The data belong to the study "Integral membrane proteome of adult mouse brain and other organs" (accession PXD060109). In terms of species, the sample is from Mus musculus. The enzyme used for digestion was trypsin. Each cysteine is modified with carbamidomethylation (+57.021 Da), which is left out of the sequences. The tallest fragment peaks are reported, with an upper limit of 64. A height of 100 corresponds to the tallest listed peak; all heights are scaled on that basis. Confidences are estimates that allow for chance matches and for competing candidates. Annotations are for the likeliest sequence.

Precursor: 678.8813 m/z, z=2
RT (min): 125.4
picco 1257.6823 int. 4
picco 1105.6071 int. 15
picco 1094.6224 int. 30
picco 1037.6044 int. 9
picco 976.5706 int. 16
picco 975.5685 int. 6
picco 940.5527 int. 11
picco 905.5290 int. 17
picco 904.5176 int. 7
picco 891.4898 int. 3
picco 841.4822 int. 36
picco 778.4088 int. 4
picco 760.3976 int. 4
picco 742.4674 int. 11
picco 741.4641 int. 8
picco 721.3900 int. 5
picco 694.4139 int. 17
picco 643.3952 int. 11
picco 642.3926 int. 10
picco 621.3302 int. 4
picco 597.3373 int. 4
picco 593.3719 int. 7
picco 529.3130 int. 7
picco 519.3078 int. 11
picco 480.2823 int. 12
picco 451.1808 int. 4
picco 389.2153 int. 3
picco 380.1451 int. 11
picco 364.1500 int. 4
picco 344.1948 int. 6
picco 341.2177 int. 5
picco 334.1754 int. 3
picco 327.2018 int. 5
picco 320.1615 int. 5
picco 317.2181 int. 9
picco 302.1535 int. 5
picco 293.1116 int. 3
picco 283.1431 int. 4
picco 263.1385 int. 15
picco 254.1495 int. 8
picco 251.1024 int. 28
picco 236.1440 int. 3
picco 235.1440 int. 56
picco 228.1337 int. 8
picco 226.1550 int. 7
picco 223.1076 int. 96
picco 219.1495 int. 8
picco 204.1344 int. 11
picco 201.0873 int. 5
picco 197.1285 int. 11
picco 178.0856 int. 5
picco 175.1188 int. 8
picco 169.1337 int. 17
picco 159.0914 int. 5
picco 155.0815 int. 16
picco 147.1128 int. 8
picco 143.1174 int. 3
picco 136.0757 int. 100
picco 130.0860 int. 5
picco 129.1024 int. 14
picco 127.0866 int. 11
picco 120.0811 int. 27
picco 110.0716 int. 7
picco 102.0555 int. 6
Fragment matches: 147.1128 (y1); 204.1344 (y2); 317.2181 (y3); 480.2823 (y4); 593.3719 (y5); 694.4139 (y6); 841.4822 (y7); 940.5527 (y8); 1037.6044 (y9); 519.3078 (y9++); 1094.6224 (y10); 1257.6823 (y11); 263.1385 (b2); 320.1615 (b3); 129.1024 (y1-H2O); 130.0860 (y1-NH3); 302.1535 (b3-H2O); 235.1440 (a2); 127.0866 (GP-CO internal); 155.0815 (GP internal); 169.1337 (PV-CO internal); 197.1285 (PV internal); 254.1495 (GPV internal); 334.1754 (YLG internal); 344.1948 (PVF internal); 721.3900 (PVFTLY internal); 120.0811 (imm(F)); 136.0757 (imm(Y))
Likeliest peptide: VYGPVFTLYLGK - 0.99
Mods: none
Molecular formula: C68H101N13O16
Monoisotopic mass: 1355.7489 Da
Mass error: -0.6 ppm
Intensity explained: 57%
Cleavages seen: 11 of 11
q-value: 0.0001
Protein: unspecific monooxygenase (Cyp2c66, Q5GLZ0)